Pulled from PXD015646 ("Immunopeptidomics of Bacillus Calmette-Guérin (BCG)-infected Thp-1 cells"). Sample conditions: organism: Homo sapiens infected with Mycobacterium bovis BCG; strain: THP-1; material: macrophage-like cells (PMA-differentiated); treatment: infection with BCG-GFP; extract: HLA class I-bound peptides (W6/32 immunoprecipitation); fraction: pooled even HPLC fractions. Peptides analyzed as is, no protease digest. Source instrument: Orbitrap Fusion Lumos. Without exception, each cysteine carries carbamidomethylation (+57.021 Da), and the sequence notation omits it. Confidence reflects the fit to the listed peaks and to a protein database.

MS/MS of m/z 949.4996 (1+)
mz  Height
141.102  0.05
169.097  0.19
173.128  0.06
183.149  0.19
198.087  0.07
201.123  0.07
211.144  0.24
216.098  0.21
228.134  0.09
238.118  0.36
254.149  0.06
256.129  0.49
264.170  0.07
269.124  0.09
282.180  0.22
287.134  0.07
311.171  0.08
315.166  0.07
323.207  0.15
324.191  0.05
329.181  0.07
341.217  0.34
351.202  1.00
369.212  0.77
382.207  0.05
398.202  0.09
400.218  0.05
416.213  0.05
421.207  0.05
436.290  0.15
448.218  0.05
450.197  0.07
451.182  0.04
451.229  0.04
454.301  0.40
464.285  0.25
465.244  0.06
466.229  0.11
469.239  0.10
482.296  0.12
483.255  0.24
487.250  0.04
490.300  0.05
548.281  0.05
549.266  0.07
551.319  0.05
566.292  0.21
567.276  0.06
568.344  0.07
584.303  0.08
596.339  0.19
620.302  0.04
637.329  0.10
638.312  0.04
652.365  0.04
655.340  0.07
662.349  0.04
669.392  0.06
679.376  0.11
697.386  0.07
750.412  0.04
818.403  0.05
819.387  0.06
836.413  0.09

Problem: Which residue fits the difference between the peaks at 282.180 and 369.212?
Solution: Observed 87.032, residue mass 87.032, matched to serine (S).

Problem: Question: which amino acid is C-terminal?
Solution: Y (tyrosine).

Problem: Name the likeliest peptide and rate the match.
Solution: LPASINTAY [firm, 99%]

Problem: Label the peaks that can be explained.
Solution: 141.102 -> int(PA-CO) | 169.097 -> int(PA) | 173.128 -> int(SI-CO) | 183.149 -> a2 | 198.087 -> int(NT-H2O) | 201.123 -> int(SI) | 211.144 -> b2 | 216.098 -> int(NT) | 228.134 -> int(IN) | 238.118 -> int(PAS-H2O) | 256.129 -> int(PAS) | 269.124 -> int(NTA-H2O) | 282.180 -> b3 | 287.134 -> int(NTA) | 311.171 -> int(INT-H2O) | 315.166 -> int(SIN) | 329.181 -> int(INT) | 341.217 -> a4 | 351.202 -> b4-H2O | 369.212 -> b4 | 400.218 -> int(INTA) | 416.213 -> int(SINT) | 450.197 -> y4-H2O | 451.182 -> y4-NH3 | 454.301 -> a5 | 464.285 -> b5-H2O | 482.296 -> b5 | 483.255 -> int(PASIN) | 568.344 -> a6 | 584.303 -> int(PASINT) | 596.339 -> b6 | 669.392 -> a7 | 679.376 -> b7-H2O | 697.386 -> b7 | 750.412 -> b8-H2O | 818.403 -> y8-H2O | 819.387 -> y8-NH3 | 836.413 -> y8

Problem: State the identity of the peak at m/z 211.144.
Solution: The ion at m/z 211.144 is b2, corresponding to the first 2 residues (LP), charge 1+.

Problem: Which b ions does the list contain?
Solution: b2, b3, b4, b5, b6 and b7.

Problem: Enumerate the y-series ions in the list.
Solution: y8.